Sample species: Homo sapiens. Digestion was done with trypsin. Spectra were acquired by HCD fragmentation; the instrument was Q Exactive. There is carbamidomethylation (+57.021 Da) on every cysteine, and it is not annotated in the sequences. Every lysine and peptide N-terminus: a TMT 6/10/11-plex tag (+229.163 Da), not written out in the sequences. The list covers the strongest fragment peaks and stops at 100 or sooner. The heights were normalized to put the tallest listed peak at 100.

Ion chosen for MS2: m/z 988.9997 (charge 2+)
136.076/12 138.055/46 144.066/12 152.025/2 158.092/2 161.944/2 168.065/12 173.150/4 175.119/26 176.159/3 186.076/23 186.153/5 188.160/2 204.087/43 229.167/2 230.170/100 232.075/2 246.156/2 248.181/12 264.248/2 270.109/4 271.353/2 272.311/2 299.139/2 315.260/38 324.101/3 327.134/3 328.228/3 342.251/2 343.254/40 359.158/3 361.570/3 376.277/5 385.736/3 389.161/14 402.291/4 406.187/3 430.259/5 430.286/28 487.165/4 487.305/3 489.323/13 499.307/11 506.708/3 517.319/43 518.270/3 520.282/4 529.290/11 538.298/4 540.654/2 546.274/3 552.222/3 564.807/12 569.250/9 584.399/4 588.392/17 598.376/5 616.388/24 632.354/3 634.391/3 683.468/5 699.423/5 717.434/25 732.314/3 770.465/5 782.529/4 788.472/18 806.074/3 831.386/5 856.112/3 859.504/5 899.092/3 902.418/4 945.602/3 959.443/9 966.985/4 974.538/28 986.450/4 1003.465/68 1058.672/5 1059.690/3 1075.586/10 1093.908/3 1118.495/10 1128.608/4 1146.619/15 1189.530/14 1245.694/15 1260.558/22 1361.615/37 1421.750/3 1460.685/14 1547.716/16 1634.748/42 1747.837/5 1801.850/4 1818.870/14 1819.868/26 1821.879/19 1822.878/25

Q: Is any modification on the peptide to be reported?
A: No, none to report.

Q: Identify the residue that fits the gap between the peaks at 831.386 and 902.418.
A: The step is 71.032; alanine (A) has residue mass 71.037 and matches it.

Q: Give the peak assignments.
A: 230.170: whole tag, 1003.465: y8+, 517.319: b3+, 1634.748: y15+, 343.254: b1+, 315.260: a1+, 1361.615: y12+, 974.538: b8+, 430.286: b2+, 175.119: y1+, 717.434: b5+, 616.388: b4+, 1260.558: y11+, 788.472: b6+, 588.392: a4+, 1547.716: y14+, 1245.694: b11+, 1146.619: b10+, 389.161: y3-NH3+, 1189.530: y10+, 1460.685: y13+, 489.323: a3+, 136.076: Imm-Y, 499.307: b3-H2O+, 1118.495: y9+, 1075.586: b9+, 569.250: y4+, 770.465: b6-H2O+, 598.376: b4-H2O+, 859.504: b7+, 699.423: b5-H2O+, 831.386: y6+, 902.418: y7+, 402.291: a2+, 487.165: int YYC, 1128.608: b10-H2O+, 552.222: y4-NH3+, 732.314: y5+, 406.187: y3+, 327.134: int YY, 359.158: int TAAD, 324.101: int YC, 299.139: int YY-CO, 246.156: y2+, 232.075: int CA, 158.092: y1-NH3+

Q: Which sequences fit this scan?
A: LSSVTAADTAVYYCAR - 99%

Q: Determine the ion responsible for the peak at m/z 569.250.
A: The peak at m/z 569.250 is the ion y4+, which here means the last 4 residues (YCAR), charge 1+.

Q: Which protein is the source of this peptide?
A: Immunoglobulin heavy variable 4-4 (IGHV4-4, A0A075B6R2), residues 102 to 117; number of other genes with the same peptide: 8.